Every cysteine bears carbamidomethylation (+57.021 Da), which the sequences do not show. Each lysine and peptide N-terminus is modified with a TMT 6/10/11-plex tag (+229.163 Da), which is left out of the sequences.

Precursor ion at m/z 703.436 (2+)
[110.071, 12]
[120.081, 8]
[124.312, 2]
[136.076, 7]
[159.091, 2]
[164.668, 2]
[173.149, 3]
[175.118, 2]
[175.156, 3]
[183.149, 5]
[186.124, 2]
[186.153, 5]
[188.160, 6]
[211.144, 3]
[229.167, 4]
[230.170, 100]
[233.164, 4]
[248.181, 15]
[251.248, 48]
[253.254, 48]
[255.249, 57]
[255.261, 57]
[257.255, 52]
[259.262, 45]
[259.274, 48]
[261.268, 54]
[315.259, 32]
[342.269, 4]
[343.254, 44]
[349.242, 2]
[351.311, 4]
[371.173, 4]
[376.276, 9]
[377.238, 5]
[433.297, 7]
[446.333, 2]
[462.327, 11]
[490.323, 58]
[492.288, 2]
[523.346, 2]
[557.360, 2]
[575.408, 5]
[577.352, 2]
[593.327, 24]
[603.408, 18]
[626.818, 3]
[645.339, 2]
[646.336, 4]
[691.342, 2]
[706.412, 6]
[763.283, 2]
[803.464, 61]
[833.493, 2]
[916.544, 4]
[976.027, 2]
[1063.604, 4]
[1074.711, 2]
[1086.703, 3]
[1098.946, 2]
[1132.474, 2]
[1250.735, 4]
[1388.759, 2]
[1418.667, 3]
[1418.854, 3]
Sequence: IFLPLCGK [50%] / IFIPLCGK [50%]
The sequence fits with Ile and with Leu.
Neutral mass: 1404.857 Da
Explained peaks for the leading candidate: 230.170 = cleaved tag; 803.464 = y5; 490.323 = b2; 343.254 = b1; 315.259 = a1; 593.327 = y3; 603.408 = b3; 462.327 = a2; 376.276 = y1; 120.081 = imm. F; 433.297 = y2; 706.412 = y4; 575.408 = a3; 371.173 = internal-PLC; 916.544 = y6

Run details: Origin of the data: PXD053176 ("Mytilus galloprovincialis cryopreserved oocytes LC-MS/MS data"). The sample originates from Mytilus galloprovincialis. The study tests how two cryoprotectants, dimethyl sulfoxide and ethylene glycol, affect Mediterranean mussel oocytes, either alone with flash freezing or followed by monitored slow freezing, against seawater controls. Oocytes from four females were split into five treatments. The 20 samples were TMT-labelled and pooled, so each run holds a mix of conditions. Sample details: material: oocytes; multiplexed conditions: seawater control, DMSO 1.5 M, ethylene glycol 1.5 M, each cryoprotectant with flash freezing or monitored slow freezing; fraction: 8. Protein digestion was performed with trypsin. MS/MS acquired on LTQ Orbitrap Elite.